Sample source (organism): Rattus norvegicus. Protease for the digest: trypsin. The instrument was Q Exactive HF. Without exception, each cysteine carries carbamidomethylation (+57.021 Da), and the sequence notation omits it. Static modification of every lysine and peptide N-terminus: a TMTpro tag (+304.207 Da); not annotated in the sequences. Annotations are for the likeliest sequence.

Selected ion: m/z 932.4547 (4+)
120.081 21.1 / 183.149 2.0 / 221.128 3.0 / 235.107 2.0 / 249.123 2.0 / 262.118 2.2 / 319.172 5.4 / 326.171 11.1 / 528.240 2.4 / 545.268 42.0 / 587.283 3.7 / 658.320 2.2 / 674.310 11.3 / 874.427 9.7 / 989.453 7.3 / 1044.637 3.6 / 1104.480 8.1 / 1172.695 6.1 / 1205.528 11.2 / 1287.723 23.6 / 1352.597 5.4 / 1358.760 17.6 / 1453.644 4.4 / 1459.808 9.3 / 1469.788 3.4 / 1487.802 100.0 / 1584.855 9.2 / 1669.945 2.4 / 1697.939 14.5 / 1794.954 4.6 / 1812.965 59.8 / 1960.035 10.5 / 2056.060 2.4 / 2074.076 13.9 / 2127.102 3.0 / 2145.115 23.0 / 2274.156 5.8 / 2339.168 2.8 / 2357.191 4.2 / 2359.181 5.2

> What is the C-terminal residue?
R, that is, arginine.

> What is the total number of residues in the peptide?
Number of residues: 30.

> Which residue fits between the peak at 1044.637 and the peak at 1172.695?
The gap amounts to 128.058; the matching residue is glutamine (Q) at residue mass 128.059.

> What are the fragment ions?
319.17 [y(3)] | 545.27 [y(5)] | 674.31 [y(6)] | 874.43 [y(8)] | 989.45 [y(9)] | 1104.48 [y(10)] | 1205.53 [y(11)] | 1352.60 [y(12)] | 1453.64 [y(13)] | 1044.64 [b(6)] | 1172.70 [b(7)] | 1287.72 [b(8)] | 1358.76 [b(9)] | 1487.80 [b(10)] | 1584.86 [b(11)] | 1697.94 [b(12)] | 1812.97 [b(13)] | 1960.04 [b(14)] | 2074.08 [b(15)] | 2145.12 [b(16)] | 2274.16 [b(17)] | 528.24 [y(5)-NH3] | 1469.79 [b(10)-H2O] | 1794.95 [b(13)-H2O] | 2056.06 [b(15)-H2O] | 2127.10 [b(16)-H2O] | 2357.19 [b(18)-H2O] | 1459.81 [a(10)] | 1669.95 [a(12)] | 221.13 [internal-TF-CO] | 249.12 [internal-TF] | 262.12 [internal-FN] | 326.17 [internal-PLD] | 587.28 [internal-PLDFN] | 658.32 [internal-PLDFNA] | 120.08 [F immonium]

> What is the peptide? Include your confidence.
DRIELLQDAEPLDFNAETFTDDSLEPESGR (confidence 0.99)

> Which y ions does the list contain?
y3, y5, y6, y8, y9, y10, y11, y12 and y13.

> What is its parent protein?
LMBR1 domain containing 2 (Lmbrd2, D3ZUP8), residues 646 to 675.